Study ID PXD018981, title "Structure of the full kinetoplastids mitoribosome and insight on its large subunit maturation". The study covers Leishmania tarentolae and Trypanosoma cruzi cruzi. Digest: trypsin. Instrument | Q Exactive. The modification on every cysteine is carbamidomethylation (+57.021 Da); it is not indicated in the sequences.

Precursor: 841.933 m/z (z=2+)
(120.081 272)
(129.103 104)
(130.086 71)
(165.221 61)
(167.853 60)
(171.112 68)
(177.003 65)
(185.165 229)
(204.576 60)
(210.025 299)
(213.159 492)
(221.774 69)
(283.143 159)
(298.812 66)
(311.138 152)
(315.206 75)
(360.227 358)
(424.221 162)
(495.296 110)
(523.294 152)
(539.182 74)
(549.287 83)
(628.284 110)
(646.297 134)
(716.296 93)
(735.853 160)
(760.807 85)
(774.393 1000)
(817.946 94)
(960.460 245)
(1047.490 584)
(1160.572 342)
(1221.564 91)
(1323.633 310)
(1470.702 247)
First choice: VLFYLSADPQRMDK, secure
Molecular formula: C76H119N19O22S | Bond coverage: 7 of 13 | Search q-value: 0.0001 | Precursor neutral mass: 1681.851 Da | Residues whose order the peaks leave open: V1-L2, A7-D8, P9-Q10, R11-K14
Marked peaks:
774.393 → y6
1047.490 → y9
213.159 → b2
360.227 → b3
1160.572 → y10
1323.633 → y11
120.081 → immonium F
1470.702 → y12
960.460 → y8
185.165 → a2
424.221 → int(LFY)
735.853 → y12++
283.143 → int(FY-CO)
523.294 → b4
311.138 → int(FY)
628.284 → int(PQRMD)
495.296 → a4
129.103 → y1-H2O
549.287 → y4
130.086 → y1-NH3